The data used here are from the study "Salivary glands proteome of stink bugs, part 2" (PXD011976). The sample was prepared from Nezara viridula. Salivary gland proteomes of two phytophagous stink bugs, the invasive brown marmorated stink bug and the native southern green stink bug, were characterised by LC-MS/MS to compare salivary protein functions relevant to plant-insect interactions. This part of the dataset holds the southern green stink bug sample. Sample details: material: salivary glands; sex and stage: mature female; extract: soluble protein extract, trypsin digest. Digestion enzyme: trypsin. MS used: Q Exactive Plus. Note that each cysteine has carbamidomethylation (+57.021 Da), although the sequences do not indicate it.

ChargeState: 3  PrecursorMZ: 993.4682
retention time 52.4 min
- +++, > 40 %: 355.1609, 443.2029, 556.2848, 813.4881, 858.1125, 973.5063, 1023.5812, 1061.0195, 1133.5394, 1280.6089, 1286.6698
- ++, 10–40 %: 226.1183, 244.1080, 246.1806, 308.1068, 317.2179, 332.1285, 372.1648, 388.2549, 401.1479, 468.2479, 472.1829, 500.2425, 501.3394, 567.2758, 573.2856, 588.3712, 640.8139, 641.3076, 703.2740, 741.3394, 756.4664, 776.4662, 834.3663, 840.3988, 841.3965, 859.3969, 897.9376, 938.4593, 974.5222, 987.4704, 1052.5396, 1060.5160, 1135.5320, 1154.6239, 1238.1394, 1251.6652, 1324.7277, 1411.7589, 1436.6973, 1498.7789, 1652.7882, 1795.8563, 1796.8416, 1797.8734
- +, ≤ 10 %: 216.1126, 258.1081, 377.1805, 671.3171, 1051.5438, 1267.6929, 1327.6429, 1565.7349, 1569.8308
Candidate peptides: {"GWQAIDSTPQELSEGVFCCGPASIAAVK": 0.99}
Elemental formula: C129H200N34O43S2
Error: -4.1 ppm
Explained intensity: 59%
Protein match: protein-glutamine gamma-glutamyltransferase (NEZAVI_LOCUS76, A0A9P0H0D0)
Protein's organism: Nezara viridula
Measured neutral mass: 2977.383 Da
Order not shown by the fragments: G1-W2, S7-T8, P9-L12, G15-V16, P21-A22, V27-K28
Peak annotations:
m/z 246.1806: y2
m/z 317.2179: y3
m/z 388.2549: y4
m/z 501.3394: y5
m/z 588.3712: y6
m/z 756.4664: y8
m/z 813.4881: y9
m/z 973.5063: y10
m/z 1133.5394: y11
m/z 567.2758: y11++
m/z 1280.6089: y12
m/z 640.8139: y12++
m/z 1436.6973: y14
m/z 1565.7349: y15
m/z 1652.7882: y16
m/z 1060.5160: y20++
m/z 244.1080: b2
m/z 372.1648: b3
m/z 443.2029: b4
m/z 556.2848: b5
m/z 671.3171: b6
m/z 859.3969: b8
m/z 841.3965: b8-H2O
m/z 216.1126: a2
m/z 987.4704: precursor-H2O+++
m/z 226.1183: internal-PQ
m/z 258.1081: internal-QE
m/z 308.1068: internal-FC
m/z 355.1609: internal-PQE
m/z 468.2479: internal-PQEL
m/z 1061.0195: y20++ 13C